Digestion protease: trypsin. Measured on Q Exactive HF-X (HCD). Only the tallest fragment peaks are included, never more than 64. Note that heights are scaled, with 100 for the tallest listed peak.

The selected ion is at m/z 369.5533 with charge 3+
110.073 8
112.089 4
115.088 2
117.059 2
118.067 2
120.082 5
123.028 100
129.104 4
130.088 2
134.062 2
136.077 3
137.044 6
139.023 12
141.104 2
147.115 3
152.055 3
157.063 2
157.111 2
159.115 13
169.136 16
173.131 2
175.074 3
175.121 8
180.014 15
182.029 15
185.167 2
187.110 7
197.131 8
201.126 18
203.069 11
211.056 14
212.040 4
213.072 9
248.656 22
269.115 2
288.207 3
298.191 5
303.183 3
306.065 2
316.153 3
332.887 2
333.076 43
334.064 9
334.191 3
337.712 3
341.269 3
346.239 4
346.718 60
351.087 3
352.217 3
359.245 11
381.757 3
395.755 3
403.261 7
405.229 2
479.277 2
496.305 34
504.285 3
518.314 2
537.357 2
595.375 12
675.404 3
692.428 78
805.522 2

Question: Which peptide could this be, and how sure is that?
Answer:
1. VSDIPVHALR (0.99)

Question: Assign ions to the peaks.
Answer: 175.121 is y1 | 288.207 is y2 | 359.245 is y3 | 496.305 is y4 | 248.656 is y4++ | 595.375 is y5 | 298.191 is y5++ | 692.428 is y6 | 346.718 is y6++ | 805.522 is y7 | 403.261 is y7++ | 187.110 is b2 | 157.111 is y1-H2O | 479.277 is y4-NH3 | 675.404 is y6-NH3 | 159.115 is a2 | 169.136 is int. PV-CO | 175.074 is int. SD-CO | 197.131 is int. PV | 203.069 is int. SD | 316.153 is int. SDI | 334.191 is int. PVH | 405.229 is int. PVHA | 518.314 is int. PVHAL | 110.073 is immonium H | 112.089 is immonium R-NH3

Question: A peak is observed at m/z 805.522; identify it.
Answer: That's y7 at m/z 805.522, in other words the last 7 residues (IPVHALR), charge 1+.

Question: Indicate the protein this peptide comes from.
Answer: 4-hydroxy-tetrahydrodipicolinate reductase (dapB, A0AB35FWX0, Leuconostoc gelidum), residues 176 to 185; it is shared, with other genes numbering 1.

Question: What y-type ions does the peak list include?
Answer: y1, y2, y3, y4, y5, y6 and y7.